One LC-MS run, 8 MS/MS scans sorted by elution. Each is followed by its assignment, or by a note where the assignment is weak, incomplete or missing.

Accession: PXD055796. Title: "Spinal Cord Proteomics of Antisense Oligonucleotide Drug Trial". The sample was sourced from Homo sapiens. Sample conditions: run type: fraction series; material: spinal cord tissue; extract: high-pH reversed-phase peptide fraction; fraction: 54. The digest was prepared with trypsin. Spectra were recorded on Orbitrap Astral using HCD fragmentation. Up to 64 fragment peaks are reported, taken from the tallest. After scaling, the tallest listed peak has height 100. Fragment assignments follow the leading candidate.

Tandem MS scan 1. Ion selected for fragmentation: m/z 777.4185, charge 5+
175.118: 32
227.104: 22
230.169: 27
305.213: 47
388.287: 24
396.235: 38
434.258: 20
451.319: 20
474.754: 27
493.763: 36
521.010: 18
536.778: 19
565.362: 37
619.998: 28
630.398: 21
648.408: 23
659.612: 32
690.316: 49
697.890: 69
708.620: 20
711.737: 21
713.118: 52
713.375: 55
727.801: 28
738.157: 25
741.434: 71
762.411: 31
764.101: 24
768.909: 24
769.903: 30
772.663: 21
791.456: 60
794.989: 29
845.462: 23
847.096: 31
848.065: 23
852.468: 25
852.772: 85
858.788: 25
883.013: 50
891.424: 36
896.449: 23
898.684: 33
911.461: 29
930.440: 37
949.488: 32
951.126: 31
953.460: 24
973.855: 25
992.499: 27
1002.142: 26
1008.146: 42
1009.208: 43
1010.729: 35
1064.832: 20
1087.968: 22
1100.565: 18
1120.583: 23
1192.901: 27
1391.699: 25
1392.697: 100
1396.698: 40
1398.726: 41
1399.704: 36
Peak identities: {"y1 +K[TMTpro]": 451.319, "y2 +N": 565.362, "y4 +PE": 791.456, "y4 2+": 396.235, "b7 2+": 697.890, "b11 3+": 619.998, "b12 3+ +K[TMTpro]": 764.101, "b14 3+ +ED": 845.462, "cleaved tag": 305.213}
Candidates: {"[TMTpro]-DQVAEK[TMTpro]DPTQHK[TMTpro]EDEGEIQPENK[TMTpro] at M+2": "85%"}

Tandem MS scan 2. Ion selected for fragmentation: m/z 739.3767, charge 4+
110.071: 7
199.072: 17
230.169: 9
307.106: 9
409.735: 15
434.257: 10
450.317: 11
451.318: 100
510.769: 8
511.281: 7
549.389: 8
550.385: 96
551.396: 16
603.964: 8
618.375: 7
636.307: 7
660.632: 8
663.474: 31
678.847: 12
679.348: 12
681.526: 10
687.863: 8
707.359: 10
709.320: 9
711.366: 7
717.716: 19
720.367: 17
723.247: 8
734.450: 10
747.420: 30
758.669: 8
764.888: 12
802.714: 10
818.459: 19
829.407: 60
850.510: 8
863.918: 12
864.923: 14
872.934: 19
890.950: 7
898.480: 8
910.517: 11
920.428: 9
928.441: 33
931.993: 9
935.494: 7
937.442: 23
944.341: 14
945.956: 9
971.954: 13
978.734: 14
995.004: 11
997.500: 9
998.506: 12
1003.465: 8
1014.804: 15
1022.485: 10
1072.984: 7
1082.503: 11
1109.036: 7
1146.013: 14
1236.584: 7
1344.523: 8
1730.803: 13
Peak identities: {"y1 +K[TMTpro]": 451.318, "y2 +V": 550.385, "y3 +L": 663.474, "b1 +[TMTpro]-E": 434.257, "b3 +LA": 618.375, "b4 +E": 747.420, "b5 +A": 818.459, "b10 2+": 678.847, "b12 2+ +TA": 764.888, "b13 2+ +E": 829.407, "b14 2+ +S": 872.934, "b15 2+ +E": 937.442, "b18 2+ +C[Carbamidomethyl]EQ": 1146.013, "b11-H2O 2+": 720.367, "b14-H2O 2+": 863.918, "b15-H2O 2+": 928.441, "b17-H2O 2+": 1072.984, "Imm-H": 110.071, "b10 2+ isotope": 679.348}
Candidates: {"[TMTpro]-ELAEAMAAQHTAESEC[Carbamidomethyl]EQLVK[TMTpro] at M+1": "99%"}

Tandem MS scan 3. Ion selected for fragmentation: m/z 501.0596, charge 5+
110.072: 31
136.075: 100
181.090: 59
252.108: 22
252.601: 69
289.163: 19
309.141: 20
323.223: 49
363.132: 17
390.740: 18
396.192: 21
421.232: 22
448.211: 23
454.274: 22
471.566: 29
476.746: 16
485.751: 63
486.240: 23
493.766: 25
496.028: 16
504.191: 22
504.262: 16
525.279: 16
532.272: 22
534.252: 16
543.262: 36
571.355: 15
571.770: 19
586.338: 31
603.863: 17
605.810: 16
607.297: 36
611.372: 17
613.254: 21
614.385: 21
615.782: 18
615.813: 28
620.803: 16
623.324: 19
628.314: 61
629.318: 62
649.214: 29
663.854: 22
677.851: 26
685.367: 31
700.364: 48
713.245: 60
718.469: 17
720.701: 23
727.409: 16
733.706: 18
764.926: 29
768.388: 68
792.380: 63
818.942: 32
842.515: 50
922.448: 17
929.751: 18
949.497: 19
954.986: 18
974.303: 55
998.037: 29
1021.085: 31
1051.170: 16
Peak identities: {"y2 +YK[TMTpro]": 614.385, "b4": 727.409, "b5 2+ +N": 421.232, "b6 2+ +E": 485.751, "b7 2+ +D": 543.262, "b8 2+ +G": 571.770, "b9 2+ +L": 628.314, "b10 2+ +V": 677.851, "b6-H2O 2+": 476.746, "b7-H2O 2+": 534.252, "a3": 586.338, "Imm-H": 110.072, "Imm-Y": 136.075}
Candidates: {"[TMTpro]-GHDLNEDGLVSWEEYK[TMTpro] at M+2": "99%"}

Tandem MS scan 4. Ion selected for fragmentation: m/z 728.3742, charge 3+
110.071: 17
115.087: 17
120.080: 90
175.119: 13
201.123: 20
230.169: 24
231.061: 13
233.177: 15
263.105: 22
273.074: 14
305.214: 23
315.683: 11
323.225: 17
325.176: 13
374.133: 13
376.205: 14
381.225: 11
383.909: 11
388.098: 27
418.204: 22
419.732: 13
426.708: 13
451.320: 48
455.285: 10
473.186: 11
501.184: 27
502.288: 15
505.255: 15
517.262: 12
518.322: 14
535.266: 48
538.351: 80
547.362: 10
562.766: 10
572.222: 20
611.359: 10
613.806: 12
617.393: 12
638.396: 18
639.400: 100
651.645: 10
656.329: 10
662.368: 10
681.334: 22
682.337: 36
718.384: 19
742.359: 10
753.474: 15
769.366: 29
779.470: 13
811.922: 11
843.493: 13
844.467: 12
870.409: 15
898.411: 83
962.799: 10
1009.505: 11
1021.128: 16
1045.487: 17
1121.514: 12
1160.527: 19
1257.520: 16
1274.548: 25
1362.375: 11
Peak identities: {"y1 +K[TMTpro]": 451.320, "y2 +S": 538.351, "y3 +T": 639.400, "b2 +[TMTpro]-DD": 535.266, "b3 +F": 682.337, "b4 +S": 769.366, "b5 +E": 898.411, "b6 +F": 1045.487, "b2-H2O": 517.262, "b8-H2O": 1257.520, "int. DN[Deamidated]": 231.061, "int. DF": 263.105, "Imm-F": 120.080, "cleaved tag": 305.214}
Candidates: {"[TMTpro]-DDFSEFDN[Deamidated]LRTSK[TMTpro]": "75%", "[TMTpro]-DDFSEFDNLRTSK[TMTpro] at M+1": "10%"}
Either deamidation, or the instrument picked a heavier isotope.

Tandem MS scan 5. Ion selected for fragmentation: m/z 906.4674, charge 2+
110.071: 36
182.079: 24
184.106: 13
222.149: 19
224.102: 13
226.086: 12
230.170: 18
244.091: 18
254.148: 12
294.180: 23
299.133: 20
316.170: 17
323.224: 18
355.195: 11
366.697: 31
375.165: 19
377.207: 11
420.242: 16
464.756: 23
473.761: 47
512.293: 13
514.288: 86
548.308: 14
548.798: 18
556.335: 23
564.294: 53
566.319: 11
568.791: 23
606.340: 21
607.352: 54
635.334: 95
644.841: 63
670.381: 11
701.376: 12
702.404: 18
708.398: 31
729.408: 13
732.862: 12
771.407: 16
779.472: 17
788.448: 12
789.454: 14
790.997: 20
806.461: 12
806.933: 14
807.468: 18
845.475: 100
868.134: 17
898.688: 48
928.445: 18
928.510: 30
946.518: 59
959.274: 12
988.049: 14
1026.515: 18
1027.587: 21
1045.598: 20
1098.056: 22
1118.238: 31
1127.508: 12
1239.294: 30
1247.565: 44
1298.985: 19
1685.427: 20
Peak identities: {"y1 +Y": 182.079, "b3 +[TMTpro]-SGD": 564.294, "b4 +A": 635.334, "b6 +PL": 845.475, "b7 +T": 946.518, "b8 +V": 1045.598, "b7-H2O": 928.510, "b8-H2O": 1027.587, "int. GDA": 244.091}
Candidates: {"[TMTpro]-SGDAPLTVNELGTAY": "90%"}

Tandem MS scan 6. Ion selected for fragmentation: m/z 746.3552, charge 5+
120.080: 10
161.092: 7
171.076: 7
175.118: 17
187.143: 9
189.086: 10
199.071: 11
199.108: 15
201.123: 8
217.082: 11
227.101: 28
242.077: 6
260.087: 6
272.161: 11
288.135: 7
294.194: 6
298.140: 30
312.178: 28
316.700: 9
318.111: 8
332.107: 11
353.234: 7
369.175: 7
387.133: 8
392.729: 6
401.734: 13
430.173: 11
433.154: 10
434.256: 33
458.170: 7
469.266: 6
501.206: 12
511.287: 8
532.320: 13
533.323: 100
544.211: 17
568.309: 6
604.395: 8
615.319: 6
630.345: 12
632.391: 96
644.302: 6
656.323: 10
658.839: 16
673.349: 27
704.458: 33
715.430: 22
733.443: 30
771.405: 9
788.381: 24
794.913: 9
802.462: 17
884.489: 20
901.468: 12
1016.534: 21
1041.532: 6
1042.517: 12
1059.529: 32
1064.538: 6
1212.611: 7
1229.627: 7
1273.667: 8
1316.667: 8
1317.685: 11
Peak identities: {"y1 +R": 175.118, "y2 +H": 312.178, "b1 +[TMTpro]-E": 434.256, "b2 +V": 533.323, "b3 +V": 632.391, "b4 +T": 733.443, "b7 +SED": 1064.538, "y9-NH3": 1041.532, "b4-H2O": 715.430, "b5-H2O": 802.462, "a3": 604.395, "int. DGS-H2O": 242.077, "int. DGS": 260.087, "int. LGT": 272.161, "int. PEA": 298.140, "int. AMD": 318.111, "int. SED": 332.107, "int. C[Carbamidomethyl]PE": 387.133, "int. TSED": 433.154, "int. C[Carbamidomethyl]PEA": 458.170, "Imm-F": 120.080}
Candidates: {"[TMTpro]-EVVTSEDGSDC[Carbamidomethyl]PEAMDLGTLSGIGTLDGFRHR at M+2": "60%"}

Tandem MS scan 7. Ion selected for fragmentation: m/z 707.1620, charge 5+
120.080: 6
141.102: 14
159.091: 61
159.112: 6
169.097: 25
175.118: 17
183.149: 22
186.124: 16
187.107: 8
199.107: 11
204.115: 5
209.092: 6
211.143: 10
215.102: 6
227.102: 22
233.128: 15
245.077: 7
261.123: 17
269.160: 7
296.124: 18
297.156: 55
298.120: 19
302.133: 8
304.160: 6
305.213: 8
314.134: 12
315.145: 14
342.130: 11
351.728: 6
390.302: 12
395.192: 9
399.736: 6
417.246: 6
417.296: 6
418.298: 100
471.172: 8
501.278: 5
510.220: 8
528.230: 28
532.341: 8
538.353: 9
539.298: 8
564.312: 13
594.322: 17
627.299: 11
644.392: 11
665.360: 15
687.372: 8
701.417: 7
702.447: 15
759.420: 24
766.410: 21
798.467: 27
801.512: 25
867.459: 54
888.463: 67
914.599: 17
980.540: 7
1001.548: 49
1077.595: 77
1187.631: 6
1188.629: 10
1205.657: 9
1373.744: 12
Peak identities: {"y1 +R": 175.118, "y2 +E": 304.160, "y3 +L": 417.246, "y4 +F": 564.312, "y5 +T": 665.360, "y6 +T": 766.410, "y7 +T": 867.459, "y8 +I": 980.540, "y9 +P": 1077.595, "y9 2+": 539.298, "y10 +Q": 1205.657, "y12 +PA": 1373.744, "y12 2+": 687.372, "b1 +[TMTpro]-I": 418.298, "b3 +PE": 644.392, "b4 +D": 759.420, "b5 +E": 888.463, "b6 +I": 1001.548, "b7 +W": 1187.631, "y10-NH3": 1188.629, "y10-H2O 2+": 594.322, "a1": 390.302, "int. PA-CO": 141.102, "int. SV-CO": 159.112, "int. PA": 169.097, "int. PI-CO": 183.149, "int. SV": 187.107, "int. PE-CO": 199.107, "int. PE-H2O": 209.092, "int. PI": 211.143, "int. VD": 215.102, "int. PE": 227.102, "int. ED": 245.077, "int. SEP-H2O": 296.124, "int. PAQ": 297.156, "int. SVD": 302.133, "int. SEP": 314.134, "int. WQ": 315.145, "int. PED": 342.130, "int. PEDE": 471.172, "int. PESVD": 528.230, "int. PESVDV": 627.299, "Imm-F": 120.080, "Imm-W": 159.091, "cleaved tag": 305.213}
Candidates: {"[TMTpro]-IPEDEIWQSEPESVDVPAQPITTTFLER at M+1": "99%"}

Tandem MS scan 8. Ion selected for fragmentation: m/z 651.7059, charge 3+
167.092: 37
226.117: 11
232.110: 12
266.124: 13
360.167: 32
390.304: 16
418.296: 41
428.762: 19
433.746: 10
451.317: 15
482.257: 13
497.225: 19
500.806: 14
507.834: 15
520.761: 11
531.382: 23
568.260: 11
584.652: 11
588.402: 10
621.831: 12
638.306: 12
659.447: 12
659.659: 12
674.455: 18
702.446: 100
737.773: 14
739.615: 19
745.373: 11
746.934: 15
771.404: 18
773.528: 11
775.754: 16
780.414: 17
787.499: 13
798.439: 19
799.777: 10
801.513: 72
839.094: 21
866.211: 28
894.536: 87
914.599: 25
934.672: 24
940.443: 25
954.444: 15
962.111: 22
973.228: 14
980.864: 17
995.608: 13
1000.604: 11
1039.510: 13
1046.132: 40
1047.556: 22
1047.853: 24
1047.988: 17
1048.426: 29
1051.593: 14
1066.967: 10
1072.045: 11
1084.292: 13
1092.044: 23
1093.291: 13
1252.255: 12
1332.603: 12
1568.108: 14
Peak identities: {"y3 +HFG": 360.167, "y4 +H": 497.225, "y5 +A": 568.260, "y7 +VL": 780.414, "y8 +C[Carbamidomethyl]": 940.443, "y9 +V": 1039.510, "b1 +[TMTpro]-L": 418.296, "b2 +L": 531.382, "b3 +G": 588.402, "b4 +N": 702.446, "b5 +V": 801.513, "b6 +L": 914.599, "a1": 390.304, "a4": 674.455}
Candidates: {"[TMTpro]-LLGNVLVC[Carbamidomethyl]VLAHHFG": "99%"}